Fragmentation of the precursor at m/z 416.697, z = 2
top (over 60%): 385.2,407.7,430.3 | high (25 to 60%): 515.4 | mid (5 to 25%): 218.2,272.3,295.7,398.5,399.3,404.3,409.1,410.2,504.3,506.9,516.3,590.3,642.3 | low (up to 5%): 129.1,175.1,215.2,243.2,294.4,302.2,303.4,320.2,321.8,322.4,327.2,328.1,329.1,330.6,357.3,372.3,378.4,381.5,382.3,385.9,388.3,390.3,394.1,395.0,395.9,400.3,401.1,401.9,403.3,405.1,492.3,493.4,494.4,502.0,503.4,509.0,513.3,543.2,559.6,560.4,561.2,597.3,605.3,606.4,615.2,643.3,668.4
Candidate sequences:
#1 ELC[Carbamidomethyl]PDAK, probability 0.55
Neutral mass: 831.379 Da
Ions assigned: 218.2: y2, 430.3: y4, 590.3: y5, 615.2: b5, 129.1: y1-H2O, 385.2: b3-H2O, 407.7: parent-H2O^2+

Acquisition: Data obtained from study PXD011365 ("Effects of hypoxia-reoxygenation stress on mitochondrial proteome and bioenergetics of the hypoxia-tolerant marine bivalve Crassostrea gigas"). The sample under study is from Magallana gigas. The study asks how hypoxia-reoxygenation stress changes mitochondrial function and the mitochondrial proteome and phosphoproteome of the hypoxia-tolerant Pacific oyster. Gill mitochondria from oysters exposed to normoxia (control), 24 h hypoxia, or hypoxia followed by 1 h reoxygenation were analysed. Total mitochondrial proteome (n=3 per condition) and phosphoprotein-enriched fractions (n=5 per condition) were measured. The sample: material: gill mitochondria; extract: phosphoprotein-enriched mitochondrial proteins. Enzyme: trypsin. Fragments were measured at unit resolution, so match them within 0.5 m/z.